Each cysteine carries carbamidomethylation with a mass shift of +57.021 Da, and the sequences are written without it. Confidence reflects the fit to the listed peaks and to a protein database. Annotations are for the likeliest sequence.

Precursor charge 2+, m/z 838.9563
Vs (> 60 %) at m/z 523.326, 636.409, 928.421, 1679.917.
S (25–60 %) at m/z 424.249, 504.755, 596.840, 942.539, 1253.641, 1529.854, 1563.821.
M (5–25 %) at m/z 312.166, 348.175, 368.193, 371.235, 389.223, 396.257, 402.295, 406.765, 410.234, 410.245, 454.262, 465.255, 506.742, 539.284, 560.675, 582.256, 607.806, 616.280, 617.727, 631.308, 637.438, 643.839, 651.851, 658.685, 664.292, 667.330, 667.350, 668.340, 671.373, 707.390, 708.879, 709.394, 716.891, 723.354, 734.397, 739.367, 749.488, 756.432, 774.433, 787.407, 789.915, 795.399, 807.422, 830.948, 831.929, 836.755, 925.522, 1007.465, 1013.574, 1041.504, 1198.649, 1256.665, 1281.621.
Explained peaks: y3 (348.18), y9 (928.42), y10 (1041.50), y12 (1253.64), y15 (1563.82), b4 (424.25), b5 (523.33), b6 (636.41), b7 (749.49), b15 (1529.85), b14-NH3++ (707.39), b15-H2O++ (756.43)
Candidate sequences:
1) LPNVVLLPHMGSATVE | 85%
Modified residues: none | Formula: C75H125N19O22S | Monoisotopic mass: 1675.8967 Da | Mass error: +0.8 ppm | Matched intensity: 39% | Cleavages seen: 7 of 15 | From protein: Gluconate 2-dehydrogenase/glyoxylate reductase/hydroxypyruvate reductase (CCNA_03838, A0A0H3CE75) | Organism: Caulobacter vibrioides | Order taken from the database: P2-V4, P8-A13, T14-V15

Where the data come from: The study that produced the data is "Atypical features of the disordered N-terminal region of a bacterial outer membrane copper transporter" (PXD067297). The sample analysed here came from Caulobacter vibrioides NA1000. Proteolytic enzyme: trypsin. The measurements were made on timsTOF Pro.